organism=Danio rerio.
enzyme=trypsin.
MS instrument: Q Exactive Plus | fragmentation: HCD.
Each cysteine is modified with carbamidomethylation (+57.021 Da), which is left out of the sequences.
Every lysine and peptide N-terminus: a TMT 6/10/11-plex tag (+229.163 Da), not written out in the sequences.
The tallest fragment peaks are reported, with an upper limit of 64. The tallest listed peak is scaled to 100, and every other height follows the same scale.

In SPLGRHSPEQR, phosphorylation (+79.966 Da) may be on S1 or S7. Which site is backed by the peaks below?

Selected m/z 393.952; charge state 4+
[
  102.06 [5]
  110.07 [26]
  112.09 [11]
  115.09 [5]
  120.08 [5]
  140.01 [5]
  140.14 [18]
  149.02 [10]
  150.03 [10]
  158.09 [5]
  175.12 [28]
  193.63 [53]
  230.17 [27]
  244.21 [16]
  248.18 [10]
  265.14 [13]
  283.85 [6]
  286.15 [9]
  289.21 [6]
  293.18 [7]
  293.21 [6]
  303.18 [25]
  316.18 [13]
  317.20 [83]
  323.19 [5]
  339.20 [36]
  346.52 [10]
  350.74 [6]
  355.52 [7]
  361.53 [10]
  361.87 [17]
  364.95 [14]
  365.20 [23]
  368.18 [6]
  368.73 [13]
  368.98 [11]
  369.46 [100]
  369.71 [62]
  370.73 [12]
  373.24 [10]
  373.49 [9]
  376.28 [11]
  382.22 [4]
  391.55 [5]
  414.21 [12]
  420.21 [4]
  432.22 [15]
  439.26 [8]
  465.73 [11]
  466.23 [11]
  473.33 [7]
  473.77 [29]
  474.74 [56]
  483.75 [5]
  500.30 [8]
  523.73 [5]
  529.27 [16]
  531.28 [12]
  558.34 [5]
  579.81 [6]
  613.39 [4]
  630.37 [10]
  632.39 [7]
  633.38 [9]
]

Modification site S7, peptide SPLGRHS[Phospho]PEQR. A fit to b1 at 317.20, b5++ at 370.73 and b6++ at 439.26 is obtained with S7 and not with S1.

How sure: 99%
Peak assignments: immonium E at 102.06, immonium H at 110.07, immonium R-NH3 at 112.09, y1-NH3 at 158.09, y1 at 175.12, tag ion at 230.17, y4++ at 265.14, y2-NH3 at 286.15, a1 at 289.21, b6+++ at 293.18, y2 at 303.18, b1 at 317.20, y6-H3PO4++ at 368.18, precursor-H3PO4++++ at 369.46, precursor-H3PO4++++ iso1 at 369.71, b5++ at 370.73, y3-H2O at 414.21, y3 at 432.22, b6++ at 439.26, b7-H3PO4++ at 473.77, y8-H3PO4++ at 474.74, y8++ at 523.73, y4 at 529.27, y9-H3PO4++ at 531.28, y10-H3PO4++ at 579.81